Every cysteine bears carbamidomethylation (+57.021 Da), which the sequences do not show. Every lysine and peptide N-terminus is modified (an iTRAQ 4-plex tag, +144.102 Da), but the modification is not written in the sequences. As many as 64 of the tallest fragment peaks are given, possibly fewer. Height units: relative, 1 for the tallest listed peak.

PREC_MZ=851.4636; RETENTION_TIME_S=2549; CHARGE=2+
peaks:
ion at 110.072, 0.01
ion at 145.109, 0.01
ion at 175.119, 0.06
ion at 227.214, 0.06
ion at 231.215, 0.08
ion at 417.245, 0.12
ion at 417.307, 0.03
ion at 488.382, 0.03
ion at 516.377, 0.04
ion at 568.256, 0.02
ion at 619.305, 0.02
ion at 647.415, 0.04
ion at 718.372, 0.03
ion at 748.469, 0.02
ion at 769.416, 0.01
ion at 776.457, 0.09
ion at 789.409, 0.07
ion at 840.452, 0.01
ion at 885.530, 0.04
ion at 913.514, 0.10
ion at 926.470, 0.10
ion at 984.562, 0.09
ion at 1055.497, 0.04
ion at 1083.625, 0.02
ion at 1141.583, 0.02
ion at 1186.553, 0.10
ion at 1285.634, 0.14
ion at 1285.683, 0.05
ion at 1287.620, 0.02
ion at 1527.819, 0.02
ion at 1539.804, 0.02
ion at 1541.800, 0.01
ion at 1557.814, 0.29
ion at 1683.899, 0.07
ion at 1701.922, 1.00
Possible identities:
- KVMEHAVSDLER - 99%
Chemical formula: C67[13C]6H124N20[15N]2O22S; Explained intensity: 75%; Bond coverage: 9 of 11; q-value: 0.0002; Protein: Large ribosomal subunit protein uL5 (rplE, Q5F5T9); Location: 48-59; Species: Neisseria gonorrhoeae
Labelled peaks:
- imm H, 110.072
- tag ion, 145.109
- y1, 175.119
- y3, 417.245
- b1, 417.307
- a2, 488.382
- b2, 516.377
- y5, 619.305
- b3, 647.415
- y6, 718.372
- b4, 776.457
- y7, 789.409
- b5, 913.514
- y8, 926.470
- b6, 984.562
- b7, 1083.625
- y10, 1186.553
- y11, 1285.634
- b9, 1285.683
- b11, 1527.819
- parent, 1701.922

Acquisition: The analysed material came from Neisseria gonorrhoeae. Sample conditions: material: cells; medium: GC agar; time: 20 h growth; extract: whole-cell lysate, tryptic peptides; itraq channels: reference strain ATCC 49226 (114) and three cephalosporin-resistant clinical isolates (115, 116, 117). Protease used: trypsin. The instrument used was Q Exactive.